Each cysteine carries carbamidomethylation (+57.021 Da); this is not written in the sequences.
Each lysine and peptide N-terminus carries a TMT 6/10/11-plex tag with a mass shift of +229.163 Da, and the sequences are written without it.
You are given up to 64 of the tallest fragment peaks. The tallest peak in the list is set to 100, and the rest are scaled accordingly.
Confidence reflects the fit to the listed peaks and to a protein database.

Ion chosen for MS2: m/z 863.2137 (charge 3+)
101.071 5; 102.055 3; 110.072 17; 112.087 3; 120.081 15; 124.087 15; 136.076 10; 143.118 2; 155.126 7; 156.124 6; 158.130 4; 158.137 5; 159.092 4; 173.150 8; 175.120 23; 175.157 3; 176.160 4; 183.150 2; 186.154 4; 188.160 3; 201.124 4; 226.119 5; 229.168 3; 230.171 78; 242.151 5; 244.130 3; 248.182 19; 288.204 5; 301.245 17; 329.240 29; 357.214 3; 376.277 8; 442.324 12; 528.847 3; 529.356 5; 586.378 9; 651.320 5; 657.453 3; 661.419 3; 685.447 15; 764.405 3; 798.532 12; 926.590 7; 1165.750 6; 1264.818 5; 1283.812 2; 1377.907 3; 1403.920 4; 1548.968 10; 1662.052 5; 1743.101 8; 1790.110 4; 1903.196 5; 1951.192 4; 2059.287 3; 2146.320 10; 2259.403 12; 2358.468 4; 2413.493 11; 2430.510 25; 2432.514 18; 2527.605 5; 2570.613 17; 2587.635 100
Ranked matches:
* VISGVLQLGNIVFKKER (confidence 99%)
Modifications: only the fixed ones
Formula: C111[13C]12H210N27[15N]3O29
Calculated monoisotopic mass: 2586.6194 Da
Error: -0.0 ppm
Share of listed intensity explained: 63%
Bonds covered: 13 of 16
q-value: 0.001
From protein: Myosin-9 (MYH9, P35579)
Species: Homo sapiens
Order not shown by the fragments: G9-N10, F13-K14, K15-E16
Peaks accounted for: immonium Q = 101.071; immonium E = 102.055; immonium R-NH3 = 112.087; immonium F = 120.081; y1 = 175.120; int SGV-H2O = 226.119; intact tag = 230.171; int SGV = 244.130; a1 = 301.245; b1 = 329.240; int ISGV = 357.214; b2 = 442.324; b3 = 529.356; b4 = 586.378; a5 = 657.453; y3 = 661.419; b5 = 685.447; b6 = 798.532; b7 = 926.590; y5 = 1165.750; y6 = 1264.818; y7 = 1377.907; y9 = 1548.968; y10 = 1662.052; y11 = 1790.110; y12 = 1903.196; y14 = 2059.287; y15 = 2146.320; y16 = 2259.403; parent = 2587.635

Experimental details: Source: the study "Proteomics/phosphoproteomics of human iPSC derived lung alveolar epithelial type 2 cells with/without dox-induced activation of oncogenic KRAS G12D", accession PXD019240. Organism(s): Homo sapiens. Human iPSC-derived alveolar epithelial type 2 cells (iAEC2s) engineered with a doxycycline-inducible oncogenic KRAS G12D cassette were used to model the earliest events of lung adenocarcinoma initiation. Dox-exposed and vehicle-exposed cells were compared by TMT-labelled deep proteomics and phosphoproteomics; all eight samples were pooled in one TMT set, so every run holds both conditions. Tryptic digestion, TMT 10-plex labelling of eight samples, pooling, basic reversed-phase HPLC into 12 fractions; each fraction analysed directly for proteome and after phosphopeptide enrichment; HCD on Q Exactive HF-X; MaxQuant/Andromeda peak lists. Sample details: strain: iPSC line with NKX2-1 GFP and SFTPC tdTomato reporters; material: iPSC-derived alveolar epithelial type 2 cells; genotype: doxycycline-inducible KRAS G12D in AAVS1; extract: whole proteome; tmt mix: doxycycline vs vehicle. Protease for the digest: trypsin. Instrument of acquisition: Q Exactive HF-X. Where isotope peaks gave a fragment's charge, it was converted to its singly charged m/z.